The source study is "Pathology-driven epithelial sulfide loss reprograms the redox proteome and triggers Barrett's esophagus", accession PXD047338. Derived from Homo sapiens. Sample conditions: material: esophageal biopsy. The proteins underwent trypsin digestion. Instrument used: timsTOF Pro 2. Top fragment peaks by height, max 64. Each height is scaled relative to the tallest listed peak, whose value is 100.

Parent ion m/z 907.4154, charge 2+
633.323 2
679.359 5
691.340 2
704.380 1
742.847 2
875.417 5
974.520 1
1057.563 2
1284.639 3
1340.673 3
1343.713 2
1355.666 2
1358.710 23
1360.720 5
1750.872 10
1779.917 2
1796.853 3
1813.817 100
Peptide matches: {"DVDEAYM(ox)NKVELESR": 0.90}
Mods: oxidation on M7
Elemental formula: C75H120N20O30S
Calculated mass: 1812.8200 Da
Precursor mass error: -2.1 ppm
Bonds covered: 5 of 14
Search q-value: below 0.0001
From protein: Keratin, type II cytoskeletal 8 (KRT8, P05787)
Organism: Homo sapiens
Observed mass: 1812.816 Da
Fragment assignments:
- y5, 633.323
- y8, 974.520
- y10, 1284.639
- y11, 1355.666
- y12 2+, 742.847
- y9-CH4SO, 1057.563
- precursor-CH4SO 2+, 875.417